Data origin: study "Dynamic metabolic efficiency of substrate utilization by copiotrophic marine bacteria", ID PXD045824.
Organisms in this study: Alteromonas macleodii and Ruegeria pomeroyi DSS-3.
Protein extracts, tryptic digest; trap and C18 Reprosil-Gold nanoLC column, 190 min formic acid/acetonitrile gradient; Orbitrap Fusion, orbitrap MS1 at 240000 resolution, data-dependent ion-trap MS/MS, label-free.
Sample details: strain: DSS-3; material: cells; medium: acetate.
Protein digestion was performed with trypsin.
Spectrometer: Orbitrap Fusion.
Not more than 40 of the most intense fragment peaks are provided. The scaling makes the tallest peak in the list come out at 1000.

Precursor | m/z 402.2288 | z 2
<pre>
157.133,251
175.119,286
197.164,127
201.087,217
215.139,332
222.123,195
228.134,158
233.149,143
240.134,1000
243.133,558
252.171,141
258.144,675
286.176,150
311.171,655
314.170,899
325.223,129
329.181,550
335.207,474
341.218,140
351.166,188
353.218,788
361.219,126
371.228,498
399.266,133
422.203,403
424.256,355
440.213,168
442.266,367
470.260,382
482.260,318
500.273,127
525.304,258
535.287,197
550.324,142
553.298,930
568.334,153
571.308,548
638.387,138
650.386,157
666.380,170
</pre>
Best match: EKLEAIT
How sure: fairly high
Modifications: none
Elemental formula: C35H62N8O13
Mass error: -0.7 ppm
Explained intensity: 57%
Precursor neutral mass: 802.443 Da
Marked peaks:
internal EA	201.09
y2-H2O+	215.14
y2+	233.15
b2-H2O+	240.13
internal LE	243.13
b2+	258.14
y3-H2O+	286.18
internal LEA	314.17
b3-H2O+	353.22
b3+	371.23
internal KLEA	442.27
b4-H2O+	482.26
b4+	500.27
b5-H2O+	553.30
b5+	571.31
b6-H2O+	666.38